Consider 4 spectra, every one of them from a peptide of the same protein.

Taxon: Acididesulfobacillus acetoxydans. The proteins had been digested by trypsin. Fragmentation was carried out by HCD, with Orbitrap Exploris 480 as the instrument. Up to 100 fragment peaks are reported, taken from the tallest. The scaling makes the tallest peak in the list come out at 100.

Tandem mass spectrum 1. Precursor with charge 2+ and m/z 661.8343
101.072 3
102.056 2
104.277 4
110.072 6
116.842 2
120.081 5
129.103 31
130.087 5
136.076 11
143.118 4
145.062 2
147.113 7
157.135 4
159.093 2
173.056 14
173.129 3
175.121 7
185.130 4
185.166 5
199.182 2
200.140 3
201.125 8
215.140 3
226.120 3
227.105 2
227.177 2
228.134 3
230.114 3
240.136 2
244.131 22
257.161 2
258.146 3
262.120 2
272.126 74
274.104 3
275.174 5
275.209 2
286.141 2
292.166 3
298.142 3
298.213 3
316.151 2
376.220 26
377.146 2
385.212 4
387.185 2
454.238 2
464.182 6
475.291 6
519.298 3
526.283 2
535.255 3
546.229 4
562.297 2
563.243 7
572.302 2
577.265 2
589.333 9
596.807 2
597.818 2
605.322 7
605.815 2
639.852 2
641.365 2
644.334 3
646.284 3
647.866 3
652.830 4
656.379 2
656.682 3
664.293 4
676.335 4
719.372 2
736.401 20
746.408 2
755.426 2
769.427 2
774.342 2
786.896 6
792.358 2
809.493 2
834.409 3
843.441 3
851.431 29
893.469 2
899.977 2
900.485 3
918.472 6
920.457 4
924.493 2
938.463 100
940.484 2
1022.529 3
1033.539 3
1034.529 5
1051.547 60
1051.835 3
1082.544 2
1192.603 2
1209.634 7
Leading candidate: DGVISDFNVTQK
Est. probability: 0.99
Peak annotations: 938.463 [y8], 272.126 [b3], 1051.547 [y9], 129.103 [y1-H2O], 851.431 [y7], 376.220 [y3], 244.131 [a3], 736.401 [y6], 173.056 [b2], 589.333 [y5], 201.125 [int IS], 147.113 [y1], 475.291 [y4], 464.182 [int SDFN], 1034.529 [y9-NH3], 275.174 [y2], 120.081 [immonium F], 130.087 [y1-NH3], 385.212 [b4], 920.457 [y8-H2O], 652.830 [precursor-H2O(2+)], 1033.539 [y9-H2O], 173.129 [int IS-CO], 230.114 [int TQ], 258.146 [y2-NH3], 101.072 [immonium Q], 834.409 [y7-NH3], 298.142 [int ISD-H2O], 316.151 [int ISD], 262.120 [int FN], 257.161 [y2-H2O], 145.062 [a2], 454.238 [b5-H2O], 719.372 [y6-NH3], 572.302 [y5-NH3], 526.283 [y9(2+)], 377.146 [int DFN]

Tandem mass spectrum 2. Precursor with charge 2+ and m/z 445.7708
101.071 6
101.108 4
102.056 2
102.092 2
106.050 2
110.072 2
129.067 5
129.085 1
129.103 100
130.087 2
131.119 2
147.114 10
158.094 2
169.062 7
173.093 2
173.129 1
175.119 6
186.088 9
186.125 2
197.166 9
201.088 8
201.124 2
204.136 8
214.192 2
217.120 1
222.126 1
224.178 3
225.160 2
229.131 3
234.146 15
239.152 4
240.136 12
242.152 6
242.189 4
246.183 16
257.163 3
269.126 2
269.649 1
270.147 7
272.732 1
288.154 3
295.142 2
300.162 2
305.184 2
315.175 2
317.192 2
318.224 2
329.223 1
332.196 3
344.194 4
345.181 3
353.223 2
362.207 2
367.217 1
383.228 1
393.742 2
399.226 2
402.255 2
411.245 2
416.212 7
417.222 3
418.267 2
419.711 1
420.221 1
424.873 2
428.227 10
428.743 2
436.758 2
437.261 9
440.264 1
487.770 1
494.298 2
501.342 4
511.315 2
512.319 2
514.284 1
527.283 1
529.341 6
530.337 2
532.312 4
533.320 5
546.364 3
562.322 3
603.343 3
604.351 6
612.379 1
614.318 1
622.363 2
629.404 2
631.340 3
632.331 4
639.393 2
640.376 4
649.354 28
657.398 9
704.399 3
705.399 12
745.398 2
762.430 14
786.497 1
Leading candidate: KISSLQKS
Est. probability: 0.99
Peak annotations: 649.354 [y6], 234.146 [y2], 762.430 [y7], 437.261 [precursor-NH3(2+)], 657.398 [b6], 529.341 [b5], 101.071 [immonium Q], 640.376 [b6-NH3], 632.331 [y6-NH3], 501.342 [a5], 101.108 [a1], 344.194 [y3-H2O], 242.189 [b2], 562.322 [y5], 345.181 [y3-NH3], 631.340 [y6-H2O], 224.178 [b2-H2O], 629.404 [a6], 399.226 [b4-NH3], 362.207 [y3], 106.050 [y1], 639.393 [b6-H2O], 225.160 [b2-NH3], 512.319 [b5-NH3], 436.758 [precursor-H2O(2+)], 214.192 [a2], 217.120 [y2-NH3], 329.223 [b3]

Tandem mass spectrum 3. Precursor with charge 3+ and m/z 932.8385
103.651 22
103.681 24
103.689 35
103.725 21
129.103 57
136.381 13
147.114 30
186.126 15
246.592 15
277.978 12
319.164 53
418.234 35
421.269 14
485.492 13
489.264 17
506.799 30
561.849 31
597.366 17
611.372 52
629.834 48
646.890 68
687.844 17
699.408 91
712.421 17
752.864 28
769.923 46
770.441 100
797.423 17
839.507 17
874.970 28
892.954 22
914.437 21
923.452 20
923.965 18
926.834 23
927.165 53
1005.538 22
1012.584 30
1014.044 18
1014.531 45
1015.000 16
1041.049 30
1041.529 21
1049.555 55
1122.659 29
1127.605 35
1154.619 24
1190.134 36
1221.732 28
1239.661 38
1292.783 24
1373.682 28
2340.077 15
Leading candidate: GKGIVVREPSVVAMDMDNKAPLAVGDK
Est. probability: 0.99
Peak annotations: 770.441 [y8], 699.408 [y7], 646.890 [b13(2+)], 129.103 [y1-H2O], 1049.555 [b20(2+)], 319.164 [y3], 927.165 [precursor-NH3(3+)], 611.372 [b12(2+)], 629.834 [y12(2+)], 769.923 [b15(2+)], 1239.661 [b24(2+)], 1190.134 [b23(2+)], 418.234 [y4], 1127.605 [y11], 561.849 [b11(2+)], 1012.584 [y10], 147.114 [y1], 1041.049 [b20-NH3(2+)], 506.799 [y10(2+)], 1122.659 [b11], 752.864 [y14(2+)], 1373.682 [y13], 1221.732 [b12], 1292.783 [b13], 1154.619 [b22(2+)], 926.834 [precursor-H2O(3+)], 892.954 [b17(2+)], 1014.044 [b19(2+)], 489.264 [y5], 712.421 [b14(2+)], 839.507 [b8], 186.126 [b2]

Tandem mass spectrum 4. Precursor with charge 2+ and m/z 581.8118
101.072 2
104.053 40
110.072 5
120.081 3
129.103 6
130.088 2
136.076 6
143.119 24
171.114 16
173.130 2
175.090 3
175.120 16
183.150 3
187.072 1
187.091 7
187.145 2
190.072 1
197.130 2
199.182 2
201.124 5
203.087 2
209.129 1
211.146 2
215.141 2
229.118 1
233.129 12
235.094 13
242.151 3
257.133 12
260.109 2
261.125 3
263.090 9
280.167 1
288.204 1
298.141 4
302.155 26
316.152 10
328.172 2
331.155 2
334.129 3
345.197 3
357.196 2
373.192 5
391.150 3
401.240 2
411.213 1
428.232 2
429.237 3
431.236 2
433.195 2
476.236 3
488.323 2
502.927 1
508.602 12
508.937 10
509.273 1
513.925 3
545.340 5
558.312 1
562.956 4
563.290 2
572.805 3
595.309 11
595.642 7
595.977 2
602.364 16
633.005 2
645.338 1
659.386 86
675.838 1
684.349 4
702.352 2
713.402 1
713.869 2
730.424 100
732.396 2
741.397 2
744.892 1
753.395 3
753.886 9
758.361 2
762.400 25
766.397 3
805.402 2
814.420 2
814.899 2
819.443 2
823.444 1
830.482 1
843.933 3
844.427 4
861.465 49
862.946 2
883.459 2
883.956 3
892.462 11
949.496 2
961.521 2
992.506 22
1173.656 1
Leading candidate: GIMMAGGGSLLR
Est. probability: 0.99
Peak annotations: 730.424 [y8], 659.386 [y7], 861.465 [y9], 104.053 [immonium M], 302.155 [b3], 143.119 [a2], 992.506 [y10], 602.364 [y6], 175.120 [y1], 171.114 [b2], 235.094 [int MM-CO], 263.090 [int MM], 201.124 [int SL], 545.340 [y5], 334.129 [int MMA], 391.150 [int MMAG], 175.090 [int MA-CO], 572.805 [precursor-H2O(2+)], 433.195 [b4], 173.130 [int SL-CO], 203.087 [int MA], 488.323 [y4], 431.236 [y9(2+)], 260.109 [int MAG], 713.402 [y8-NH3], 288.204 [y2]

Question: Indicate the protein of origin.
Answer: Cell shape-determining protein MreB (mreB, A0A8S0W1K4).

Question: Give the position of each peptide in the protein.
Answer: GKGIVVREPSVVAMDMDNKAPLAVGDK (22-48), DGVISDFNVTQK (68-79), GIMMAGGGSLLR (280-291), KISSLQKS (331-338).

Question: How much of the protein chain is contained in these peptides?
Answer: covered=59; length=338 residues; coverage=17%